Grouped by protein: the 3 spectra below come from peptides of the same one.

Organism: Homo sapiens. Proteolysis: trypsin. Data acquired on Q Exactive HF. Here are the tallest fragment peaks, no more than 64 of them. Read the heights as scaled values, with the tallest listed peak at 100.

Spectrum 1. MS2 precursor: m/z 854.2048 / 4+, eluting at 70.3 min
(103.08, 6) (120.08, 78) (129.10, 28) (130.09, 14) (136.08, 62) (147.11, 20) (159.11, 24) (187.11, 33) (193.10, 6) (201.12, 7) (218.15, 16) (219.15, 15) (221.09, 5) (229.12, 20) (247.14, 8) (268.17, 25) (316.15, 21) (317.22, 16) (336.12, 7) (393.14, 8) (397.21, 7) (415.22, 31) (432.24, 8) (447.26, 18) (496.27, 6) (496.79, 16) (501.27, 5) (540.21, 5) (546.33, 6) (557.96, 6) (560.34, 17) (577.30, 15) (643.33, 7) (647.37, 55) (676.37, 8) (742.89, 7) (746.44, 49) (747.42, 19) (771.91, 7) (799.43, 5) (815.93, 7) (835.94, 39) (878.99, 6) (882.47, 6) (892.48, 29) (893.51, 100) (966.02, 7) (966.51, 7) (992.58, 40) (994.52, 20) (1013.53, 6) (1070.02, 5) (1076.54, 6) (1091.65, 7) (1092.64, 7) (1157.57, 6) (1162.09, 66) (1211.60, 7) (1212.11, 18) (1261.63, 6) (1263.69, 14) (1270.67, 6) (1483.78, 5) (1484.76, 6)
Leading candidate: VSVEVEKPREELFQLFGYGDVVFVSKDVAK 0.99
Annotation:
| m/z | ion |
|---|---|
| 893.51 | y8 |
| 120.08 | F immonium |
| 1162.09 | b20++ |
| 136.08 | Y immonium |
| 647.37 | y6 |
| 746.44 | y7 |
| 992.58 | y9 |
| 835.94 | b14++ |
| 187.11 | b2 |
| 415.22 | b4 |
| 892.48 | b15++ |
| 129.10 | y1-H2O |
| 268.17 | b3-H2O |
| 159.11 | y3++ |
| 316.15 | internal SVE |
| 994.52 | b17++ |
| 229.12 | internal VE |
| 147.11 | y1 |
| 447.26 | y8++ |
| 560.34 | y5 |
| 496.79 | y9++ |
| 218.15 | y2 |
| 317.22 | y3 |
| 219.15 | internal VF-CO |
| 1263.69 | y12 |
| 130.09 | y1-NH3 |
| 393.14 | internal GYGD |
| 432.24 | y4 |
| 247.14 | internal VF |
| 201.12 | y2-NH3 |
| 336.12 | internal YGD |
| 771.91 | b13++ |
| 397.21 | b4-H2O |
| 815.93 | y15++ |
| 1211.60 | b21++ |
| 966.02 | b16++ |
| 643.33 | b6 |
| 1091.65 | y10 |
| 193.10 | internal GY-CO |
| 496.27 | b5-H2O |
| 546.33 | y10++ |
| 221.09 | internal GY |
| 1483.78 | y14 |

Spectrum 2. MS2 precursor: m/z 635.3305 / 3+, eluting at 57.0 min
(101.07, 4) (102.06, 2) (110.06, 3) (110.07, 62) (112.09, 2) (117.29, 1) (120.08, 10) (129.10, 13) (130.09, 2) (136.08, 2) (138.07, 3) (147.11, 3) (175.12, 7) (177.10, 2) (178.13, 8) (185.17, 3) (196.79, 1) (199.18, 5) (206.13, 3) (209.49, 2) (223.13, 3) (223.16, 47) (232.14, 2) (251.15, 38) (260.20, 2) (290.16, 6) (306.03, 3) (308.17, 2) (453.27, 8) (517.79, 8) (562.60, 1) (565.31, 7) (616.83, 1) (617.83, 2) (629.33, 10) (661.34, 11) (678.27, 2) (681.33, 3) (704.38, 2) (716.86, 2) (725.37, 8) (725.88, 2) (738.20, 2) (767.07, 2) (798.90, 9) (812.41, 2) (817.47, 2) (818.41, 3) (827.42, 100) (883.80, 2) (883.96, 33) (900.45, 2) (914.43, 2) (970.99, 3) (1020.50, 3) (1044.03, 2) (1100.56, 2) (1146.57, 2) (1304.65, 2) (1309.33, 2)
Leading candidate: HLGFQSAEEALRGLYGR 0.99
Annotation:
| m/z | ion |
|---|---|
| 827.42 | y15++ |
| 110.07 | H immonium |
| 223.16 | a2 |
| 251.15 | b2 |
| 883.96 | y16++ |
| 661.34 | y12++ |
| 120.08 | F immonium |
| 629.33 | precursor-H2O+++ |
| 798.90 | y14++ |
| 725.37 | y13++ |
| 517.79 | y9++ |
| 453.27 | y8++ |
| 565.31 | y5 |
| 175.12 | y1 |
| 290.16 | b3-H2O |
| 101.07 | Q immonium |
| 818.41 | y15-H2O++ |
| 716.86 | y13-NH3++ |
| 308.17 | b3 |
| 817.47 | y7-NH3 |
| 1146.57 | y10-NH3 |
| 136.08 | Y immonium |
| 704.38 | y6-NH3 |
| 1304.65 | y12-NH3 |
| 112.09 | R-NH3 immonium |
| 232.14 | y2 |
| 617.83 | y11++ |
| 102.06 | E immonium |

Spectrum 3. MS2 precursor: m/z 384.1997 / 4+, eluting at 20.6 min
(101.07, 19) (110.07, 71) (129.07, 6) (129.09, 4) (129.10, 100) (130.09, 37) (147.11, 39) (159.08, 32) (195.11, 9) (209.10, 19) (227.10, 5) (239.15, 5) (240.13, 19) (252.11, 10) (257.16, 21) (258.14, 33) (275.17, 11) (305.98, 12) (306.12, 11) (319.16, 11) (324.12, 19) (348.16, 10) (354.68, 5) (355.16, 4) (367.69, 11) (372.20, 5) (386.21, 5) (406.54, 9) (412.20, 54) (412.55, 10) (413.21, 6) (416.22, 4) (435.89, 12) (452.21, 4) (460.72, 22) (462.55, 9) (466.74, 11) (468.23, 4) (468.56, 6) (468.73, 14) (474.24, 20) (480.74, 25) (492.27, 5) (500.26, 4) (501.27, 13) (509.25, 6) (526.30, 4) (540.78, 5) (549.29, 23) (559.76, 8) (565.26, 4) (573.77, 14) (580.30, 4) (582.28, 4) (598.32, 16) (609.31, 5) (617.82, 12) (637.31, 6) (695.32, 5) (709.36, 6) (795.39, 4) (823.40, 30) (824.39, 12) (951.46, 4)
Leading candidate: IDAHNTRQPPEQK 0.99
Annotation:
| m/z | ion |
|---|---|
| 129.10 | y1-H2O |
| 110.07 | H immonium |
| 147.11 | y1 |
| 130.09 | y1-NH3 |
| 258.14 | y2-NH3 |
| 549.29 | y9++ |
| 257.16 | y2-H2O |
| 474.24 | y12+++ |
| 101.07 | Q immonium |
| 598.32 | y5 |
| 468.73 | b8++ |
| 501.27 | y4 |
| 617.82 | y10++ |
| 435.89 | y11+++ |
| 275.17 | y2 |
| 386.21 | y3-H2O |
| 540.78 | y9-NH3++ |
| 609.31 | y10-NH3++ |
| 492.27 | y8++ |
| 372.20 | internal NTR |
| 500.26 | internal NTRQ |
| 452.21 | internal QPPE |
| 355.16 | internal PEQ |

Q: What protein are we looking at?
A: Ketohexokinase (KHK, P50053).

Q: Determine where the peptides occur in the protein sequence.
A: IDAHNTRQPPEQK (153-165), VSVEVEKPREELFQLFGYGDVVFVSKDVAK (168-197), HLGFQSAEEALRGLYGR (198-214).

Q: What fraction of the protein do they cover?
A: The sequence coverage is 60 of 298 residues, equal to 20%.